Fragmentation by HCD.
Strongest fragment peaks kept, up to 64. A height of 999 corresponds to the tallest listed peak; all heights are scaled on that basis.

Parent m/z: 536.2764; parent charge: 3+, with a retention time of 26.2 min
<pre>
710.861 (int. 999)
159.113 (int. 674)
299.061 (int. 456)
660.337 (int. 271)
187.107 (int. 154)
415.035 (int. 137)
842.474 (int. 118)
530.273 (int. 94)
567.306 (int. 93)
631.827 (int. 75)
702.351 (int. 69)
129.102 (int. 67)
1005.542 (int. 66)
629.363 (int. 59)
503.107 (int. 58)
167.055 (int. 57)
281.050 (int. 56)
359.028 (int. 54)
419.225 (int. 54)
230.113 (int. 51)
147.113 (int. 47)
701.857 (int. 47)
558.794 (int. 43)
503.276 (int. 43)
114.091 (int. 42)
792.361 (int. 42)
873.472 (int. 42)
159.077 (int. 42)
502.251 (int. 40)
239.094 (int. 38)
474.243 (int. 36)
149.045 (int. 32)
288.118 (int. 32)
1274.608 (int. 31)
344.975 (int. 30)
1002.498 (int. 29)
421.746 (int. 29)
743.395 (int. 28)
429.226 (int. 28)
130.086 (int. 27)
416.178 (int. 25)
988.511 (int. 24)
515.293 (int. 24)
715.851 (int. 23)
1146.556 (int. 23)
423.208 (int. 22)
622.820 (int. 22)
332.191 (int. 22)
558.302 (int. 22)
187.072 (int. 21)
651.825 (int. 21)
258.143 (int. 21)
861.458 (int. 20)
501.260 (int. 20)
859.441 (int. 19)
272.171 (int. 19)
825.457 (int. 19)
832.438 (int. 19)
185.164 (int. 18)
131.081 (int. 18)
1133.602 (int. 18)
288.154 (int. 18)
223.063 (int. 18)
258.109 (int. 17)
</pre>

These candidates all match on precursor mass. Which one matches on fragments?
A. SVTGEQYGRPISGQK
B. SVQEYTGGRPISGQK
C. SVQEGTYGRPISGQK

Best fit: A

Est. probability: 99%
Fragment matches: 129.102 -> y1-H2O | 130.086 -> y1-NH3 | 131.081 -> int. TG-CO | 147.113 -> y1 | 159.077 -> int. TG | 159.113 -> a2 | 187.072 -> int. GE | 187.107 -> b2 | 230.113 -> int. EQ-CO | 258.109 -> int. EQ | 258.143 -> y2-NH3 | 288.118 -> int. TGE | 288.154 -> b3 | 332.191 -> y3 | 416.178 -> int. TGEQ | 419.225 -> y4 | 421.746 -> y8++ | 474.243 -> y13+++ | 503.276 -> y9++ | 530.273 -> p-H2O+++ | 558.302 -> y10-H2O++ | 558.794 -> y10-NH3++ | 567.306 -> y10++ | 622.820 -> y11-H2O++ | 629.363 -> y6 | 631.827 -> y11++ | 651.825 -> y12-NH3++ | 660.337 -> y12++ | 701.857 -> y13-H2O++ | 702.351 -> y13-NH3++ | 710.861 -> y13++ | 825.457 -> y8-NH3 | 842.474 -> y8 | 988.511 -> y9-NH3 | 1005.542 -> y9 | 1133.602 -> y10